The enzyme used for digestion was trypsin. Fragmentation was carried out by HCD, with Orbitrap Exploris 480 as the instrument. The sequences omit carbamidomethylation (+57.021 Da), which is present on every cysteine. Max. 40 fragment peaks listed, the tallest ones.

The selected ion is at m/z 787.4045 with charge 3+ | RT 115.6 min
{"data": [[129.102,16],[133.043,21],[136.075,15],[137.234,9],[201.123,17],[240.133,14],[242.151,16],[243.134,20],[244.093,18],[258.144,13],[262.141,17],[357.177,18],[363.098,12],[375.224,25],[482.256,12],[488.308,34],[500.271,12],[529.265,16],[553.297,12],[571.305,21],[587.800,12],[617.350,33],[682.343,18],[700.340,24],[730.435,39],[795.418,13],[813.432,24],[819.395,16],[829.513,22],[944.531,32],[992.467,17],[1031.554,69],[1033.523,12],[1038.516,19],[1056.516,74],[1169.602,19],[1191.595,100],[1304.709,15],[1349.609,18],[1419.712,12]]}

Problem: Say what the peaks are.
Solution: y2 262.14; y3 375.22; y4 488.31; y5 617.35; y6 730.44; y7 829.51; y8 944.53; y9 1031.55; y10 1191.60; y12 1419.71; b2 258.14; b4 500.27; b5 571.31; b6 700.34; b7 813.43; b9 1056.52; b10 1169.60; y1-H2O 129.10; b2-H2O 240.13; b4-H2O 482.26; b5-H2O 553.30; b6-H2O 682.34; b7-H2O 795.42; b9-H2O 1038.52; int(LQ) 242.15; int(IE) 243.13; int(QD) 244.09; int(LQD) 357.18; int(CSD) 363.10; immonium C(cam) 133.04

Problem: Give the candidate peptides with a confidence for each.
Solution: EKIEAELQDICSDVLELLDK 99%

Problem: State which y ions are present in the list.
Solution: y2, y3, y4, y5, y6, y7, y8, y9, y10 and y12.